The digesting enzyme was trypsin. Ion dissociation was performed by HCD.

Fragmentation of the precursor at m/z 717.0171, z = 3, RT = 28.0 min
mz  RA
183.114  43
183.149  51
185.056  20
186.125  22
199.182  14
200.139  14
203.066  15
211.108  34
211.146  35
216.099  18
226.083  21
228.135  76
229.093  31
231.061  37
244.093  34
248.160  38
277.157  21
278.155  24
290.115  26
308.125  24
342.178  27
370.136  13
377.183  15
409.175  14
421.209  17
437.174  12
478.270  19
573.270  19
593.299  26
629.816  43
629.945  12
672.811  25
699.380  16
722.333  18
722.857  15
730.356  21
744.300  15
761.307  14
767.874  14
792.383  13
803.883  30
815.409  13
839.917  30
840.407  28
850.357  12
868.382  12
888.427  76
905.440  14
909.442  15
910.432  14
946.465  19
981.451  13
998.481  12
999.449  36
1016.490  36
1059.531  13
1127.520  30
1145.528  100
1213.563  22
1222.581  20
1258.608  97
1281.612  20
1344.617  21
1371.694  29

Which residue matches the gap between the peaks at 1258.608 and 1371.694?
The separation is 113.086, consistent with leucine or isoleucine (L/I) at residue mass 113.084.

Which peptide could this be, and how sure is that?
* INNEGSYIIEQGTHDSLMK 99%

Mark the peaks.
ion	m/z
y10+	1145.528
y11+	1258.608
b2+	228.135
y8+	888.427
y11++	629.816
y9-NH3+	999.449
y9+	1016.490
b2-NH3+	211.108
NE internal	244.093
NN internal	229.093
y15++	839.917
y10-H2O+	1127.520
y12+	1371.694
b3+	342.178
y5+	593.299
GSY-H2O internal	290.115
GSY internal	308.125
y2+	278.155
YI internal	277.157
NE-H2O internal	226.083
y6+	730.356
DS-H2O internal	185.056
y4+	478.270
y10++	573.270
NE-CO internal	216.099
GSYI internal	421.209
DS internal	203.066
b7-NH3+	761.307
a2+	200.139
y13++	767.874
y9-H2O+	998.481